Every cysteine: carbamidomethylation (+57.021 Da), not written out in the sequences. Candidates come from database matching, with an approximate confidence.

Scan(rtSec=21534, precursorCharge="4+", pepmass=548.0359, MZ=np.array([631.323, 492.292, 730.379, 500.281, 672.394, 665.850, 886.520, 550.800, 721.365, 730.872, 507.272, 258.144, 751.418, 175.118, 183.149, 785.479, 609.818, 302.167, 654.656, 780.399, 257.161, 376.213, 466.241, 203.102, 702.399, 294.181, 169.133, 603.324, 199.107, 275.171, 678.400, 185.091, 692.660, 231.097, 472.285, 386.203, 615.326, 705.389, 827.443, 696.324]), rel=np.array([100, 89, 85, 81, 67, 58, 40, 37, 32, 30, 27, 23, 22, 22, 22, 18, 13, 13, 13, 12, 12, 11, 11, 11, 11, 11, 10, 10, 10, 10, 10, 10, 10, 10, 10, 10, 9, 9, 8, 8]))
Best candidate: IRTEMVETETERTPLQQK
Assignment confidence: probable, 90%
Mods: none; Elemental formula: C91H157N27O33S; Explained intensity: 50%; Bond coverage: 6 of 17; Protein: Calcium-transporting ATPase (TRIADDRAFT_28963, B3S4L8); Position in protein: 235-252; Residues the ladder does not order: I1-E4, V6-E7, T10-Q16, Q17-K18
Peaks accounted for:
631.323: b5
730.379: prec(3+)
500.281: b4
665.850: y11(2+)
550.800: y9(2+)
721.365: y12-H2O(2+)
258.144: y2-NH3
257.161: y2-H2O
203.102: int TE-CO
603.324: a5
199.107: int TP
275.171: y2
231.097: int TE
472.285: a4
386.203: y3-NH3
615.326: y10(2+)

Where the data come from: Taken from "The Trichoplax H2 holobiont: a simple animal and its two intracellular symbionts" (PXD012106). Source organism: Trichoplax sp. H2. Conditions of this sample: material: whole animals. The digesting enzyme was trypsin. Which instrument and fragmentation? Q Exactive and HCD.